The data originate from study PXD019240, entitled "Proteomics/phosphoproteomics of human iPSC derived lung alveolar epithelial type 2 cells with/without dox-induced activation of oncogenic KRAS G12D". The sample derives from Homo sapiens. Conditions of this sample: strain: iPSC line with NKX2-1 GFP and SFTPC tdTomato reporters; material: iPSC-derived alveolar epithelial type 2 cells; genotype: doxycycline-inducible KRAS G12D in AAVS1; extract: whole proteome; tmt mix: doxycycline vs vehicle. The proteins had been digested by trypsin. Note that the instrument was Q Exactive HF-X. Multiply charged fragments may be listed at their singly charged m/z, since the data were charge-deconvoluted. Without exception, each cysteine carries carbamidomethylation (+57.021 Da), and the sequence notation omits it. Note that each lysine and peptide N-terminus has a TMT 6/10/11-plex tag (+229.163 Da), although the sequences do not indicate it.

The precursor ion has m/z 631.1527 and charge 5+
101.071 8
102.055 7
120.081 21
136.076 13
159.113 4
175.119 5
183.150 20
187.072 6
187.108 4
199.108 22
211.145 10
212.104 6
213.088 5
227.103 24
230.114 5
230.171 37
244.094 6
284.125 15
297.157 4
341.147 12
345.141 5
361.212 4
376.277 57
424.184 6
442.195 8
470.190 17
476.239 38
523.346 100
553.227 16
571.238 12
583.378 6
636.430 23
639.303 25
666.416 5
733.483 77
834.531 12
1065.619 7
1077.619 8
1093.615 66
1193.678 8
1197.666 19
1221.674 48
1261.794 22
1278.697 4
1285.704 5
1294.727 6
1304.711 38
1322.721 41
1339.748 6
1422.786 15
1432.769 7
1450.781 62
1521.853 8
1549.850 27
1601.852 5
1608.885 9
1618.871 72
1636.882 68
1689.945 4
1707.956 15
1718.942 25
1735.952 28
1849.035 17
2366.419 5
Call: MDYPKQTQVSVLPEGGETPLFK (prob. 0.99)
Modified residues: only the fixed ones
Chemical formula: C135[13C]12H234N29[15N]3O41S
Mass error: +0.9 ppm
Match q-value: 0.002
Precursor neutral mass: 3150.727 Da
Fragment annotation:
376.277  y1
523.346  y2
636.430  y3
733.483  y4
834.531  y5
1077.619  y8
361.212  b1
476.239  b2
639.303  b3
1093.615  b5
1221.674  b6
1322.721  b7
1450.781  b8
1549.850  b9
1636.882  b10
1735.952  b11
1849.035  b12
1285.704  y10-18
1304.711  b7-18
1432.769  b8-18
1618.871  b10-18
1065.619  a5
1193.678  a6
1294.727  a7
1422.786  a8
1521.853  a9
1608.885  a10
1707.956  a11
159.113  internal VS-28
183.150  internal LP-28
187.072  internal EG
187.108  internal VS
199.108  internal TP
211.145  internal LP
212.104  internal QT-18
227.103  internal PE
230.114  internal QT
244.094  internal EGG
284.125  internal PEG
341.147  internal PEGG
345.141  internal GGET
470.190  internal PEGGE
571.238  internal PEGGET
583.378  internal PKQ
101.071  Imm-Q
102.055  Imm-E
120.081  Imm-F
136.076  Imm-Y
230.171  cleaved tag